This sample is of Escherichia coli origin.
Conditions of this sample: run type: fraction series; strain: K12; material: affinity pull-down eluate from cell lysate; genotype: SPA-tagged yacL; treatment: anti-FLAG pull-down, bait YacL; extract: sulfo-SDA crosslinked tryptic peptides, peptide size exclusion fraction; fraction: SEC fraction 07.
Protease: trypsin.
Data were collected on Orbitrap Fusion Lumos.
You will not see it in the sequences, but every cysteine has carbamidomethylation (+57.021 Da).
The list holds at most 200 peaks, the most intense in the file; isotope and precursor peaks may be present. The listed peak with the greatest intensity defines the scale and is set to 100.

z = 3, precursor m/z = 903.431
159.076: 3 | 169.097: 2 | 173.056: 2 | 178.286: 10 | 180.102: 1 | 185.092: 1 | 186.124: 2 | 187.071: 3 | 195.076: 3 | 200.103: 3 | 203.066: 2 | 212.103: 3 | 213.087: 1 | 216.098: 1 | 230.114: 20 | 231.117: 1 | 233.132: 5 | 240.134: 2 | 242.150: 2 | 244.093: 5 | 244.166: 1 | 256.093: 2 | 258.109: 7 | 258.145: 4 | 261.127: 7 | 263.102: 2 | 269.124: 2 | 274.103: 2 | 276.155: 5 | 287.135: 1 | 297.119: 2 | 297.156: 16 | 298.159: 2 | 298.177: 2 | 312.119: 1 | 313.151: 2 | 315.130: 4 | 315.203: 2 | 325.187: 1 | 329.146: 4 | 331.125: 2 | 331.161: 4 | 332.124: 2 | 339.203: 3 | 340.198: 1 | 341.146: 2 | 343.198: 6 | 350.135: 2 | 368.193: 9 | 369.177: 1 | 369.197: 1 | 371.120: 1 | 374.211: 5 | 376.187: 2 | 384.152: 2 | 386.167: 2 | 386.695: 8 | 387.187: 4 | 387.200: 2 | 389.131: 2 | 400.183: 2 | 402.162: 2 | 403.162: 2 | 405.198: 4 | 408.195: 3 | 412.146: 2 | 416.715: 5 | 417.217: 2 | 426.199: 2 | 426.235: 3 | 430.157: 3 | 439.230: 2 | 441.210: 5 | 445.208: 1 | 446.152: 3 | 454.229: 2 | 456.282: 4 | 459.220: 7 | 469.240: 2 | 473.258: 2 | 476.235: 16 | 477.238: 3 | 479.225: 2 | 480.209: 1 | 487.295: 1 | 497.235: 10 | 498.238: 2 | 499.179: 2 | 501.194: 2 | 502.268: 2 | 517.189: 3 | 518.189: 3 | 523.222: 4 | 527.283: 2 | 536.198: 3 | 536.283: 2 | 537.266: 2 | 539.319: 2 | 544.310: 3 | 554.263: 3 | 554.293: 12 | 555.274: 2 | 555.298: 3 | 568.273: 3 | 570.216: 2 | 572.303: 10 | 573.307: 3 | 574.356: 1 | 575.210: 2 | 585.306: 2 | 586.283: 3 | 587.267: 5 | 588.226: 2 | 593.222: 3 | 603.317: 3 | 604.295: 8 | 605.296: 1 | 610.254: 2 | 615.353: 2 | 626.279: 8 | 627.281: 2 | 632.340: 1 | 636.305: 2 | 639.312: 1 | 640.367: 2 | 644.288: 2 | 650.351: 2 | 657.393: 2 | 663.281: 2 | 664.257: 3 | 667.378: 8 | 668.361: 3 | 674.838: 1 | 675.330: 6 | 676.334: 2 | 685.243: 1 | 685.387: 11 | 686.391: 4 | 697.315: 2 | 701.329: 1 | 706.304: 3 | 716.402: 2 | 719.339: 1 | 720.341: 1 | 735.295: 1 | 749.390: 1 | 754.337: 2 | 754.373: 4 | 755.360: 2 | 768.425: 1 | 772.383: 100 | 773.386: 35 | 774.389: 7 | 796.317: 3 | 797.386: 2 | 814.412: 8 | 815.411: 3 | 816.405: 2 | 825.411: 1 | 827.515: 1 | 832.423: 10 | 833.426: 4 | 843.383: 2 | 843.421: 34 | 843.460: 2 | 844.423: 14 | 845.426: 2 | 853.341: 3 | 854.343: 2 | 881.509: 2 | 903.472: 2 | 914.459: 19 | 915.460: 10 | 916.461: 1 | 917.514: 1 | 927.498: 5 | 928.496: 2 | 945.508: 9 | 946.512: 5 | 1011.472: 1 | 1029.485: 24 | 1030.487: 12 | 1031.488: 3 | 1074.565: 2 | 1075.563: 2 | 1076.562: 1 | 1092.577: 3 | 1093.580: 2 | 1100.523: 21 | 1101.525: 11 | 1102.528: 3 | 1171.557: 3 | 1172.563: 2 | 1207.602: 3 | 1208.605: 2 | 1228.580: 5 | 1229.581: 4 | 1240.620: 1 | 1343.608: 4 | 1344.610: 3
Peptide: TQTGALIM(ox)IFDSADGAADAAPAQAEEK (confidence 0.99)
Modifications: oxidation on M8
Calculated mass: 2707.2647 Da
Backbone bonds with an ion: 22 of 26
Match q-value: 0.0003
From protein: Dihydrolipoyllysine-residue acetyltransferase component of pyruvate dehydrogenase complex (aceF, P06959)
Protein positions: 65-91
Neutral mass: 2707.271 Da
Peak labels: 276.155 y2, 405.198 y3, 476.235 y4, 604.295 y5, 675.330 y6, 772.383 y7, 386.695 y7^2, 843.421 y8, 914.459 y9, 1029.485 y10, 1100.523 y11, 1171.557 y12, 586.283 y12^2, 1228.580 y13, 1343.608 y14, 230.114 b2, 331.161 b3, 459.220 b5, 572.303 b6, 685.387 b7, 832.423 b8, 945.508 b9, 1092.577 b10, 1207.602 b11, 258.145 y2-H2O, 387.187 y3-H2O, 587.267 y5-NH3, 754.373 y7-H2O, 755.360 y7-NH3, 825.411 y8-H2O, 1011.472 y10-H2O, 212.103 b2-H2O, 213.087 b2-NH3, 313.151 b3-H2O, 441.210 b5-H2O, 554.293 b6-H2O, 555.274 b6-NH3, 667.378 b7-H2O, 668.361 b7-NH3, 768.425 b8-CH4SO, 814.412 b8-H2O, 881.509 b9-CH4SO, 927.498 b9-H2O, 1074.565 b10-H2O, 544.310 a6, 657.393 a7, 917.514 a9, 159.076 internal-TG, 169.097 internal-AP, 173.056 internal-DG, 187.071 internal-AD, 200.103 internal-AQ, 203.066 internal-DS, 233.132 internal-IM(ox)-CO, 240.134 internal-AAP, 242.150 internal-GAL, 244.093 internal-ADG, 256.093 internal-DSA-H2O, 258.109 internal-AAD, 261.127 internal-IM(ox), 263.102 internal-FD, 269.124 internal-QTG-H2O, 274.103 internal-DSA, 287.135 internal-QTG, 297.156 internal-PAQ, 315.130 internal-ADGA, 329.146 internal-QAE, 331.125 internal-SADG, 332.124 internal-FDS-H2O, 343.198 internal-TGAL, 350.135 internal-FDS, 368.193 internal-APAQ, 374.211 internal-LIM(ox), 376.187 internal-IFD, 389.131 internal-DSAD, 400.183 internal-AQAE, 408.195 internal-M(ox)IF, 487.295 internal-LIM(ox)I, 497.235 internal-PAQAE, 523.222 internal-M(ox)IFD, 626.279 internal-PAQAEE, 231.117 b2 M+1, 298.159 internal-PAQ M+1, 369.197 internal-APAQ M+1, 387.200 y7^2 M+1, 477.238 y4 M+1, 498.238 internal-PAQAE M+1, 555.298 b6-H2O M+1, 573.307 b6 M+1, 605.296 y5 M+1, 627.281 internal-PAQAEE M+1, 676.334 y6 M+1, 686.391 b7 M+1, 773.386 y7 M+1, 774.389 y7 M+2, 815.411 b8-H2O M+1, 833.426 b8 M+1, 844.423 y8 M+1, 845.426 y8 M+2, 915.460 y9 M+1, 916.461 y9 M+2, 928.496 b9-H2O M+1, 946.512 b9 M+1, 1030.487 y10 M+1, 1031.488 y10 M+2, 1075.563 b10-H2O M+1, 1076.562 b10-H2O M+2, 1093.580 b10 M+1, 1101.525 y11 M+1, 1102.528 y11 M+2, 1172.563 y12 M+1, 1208.605 b11 M+1, 1229.581 y13 M+1, 1344.610 y14 M+1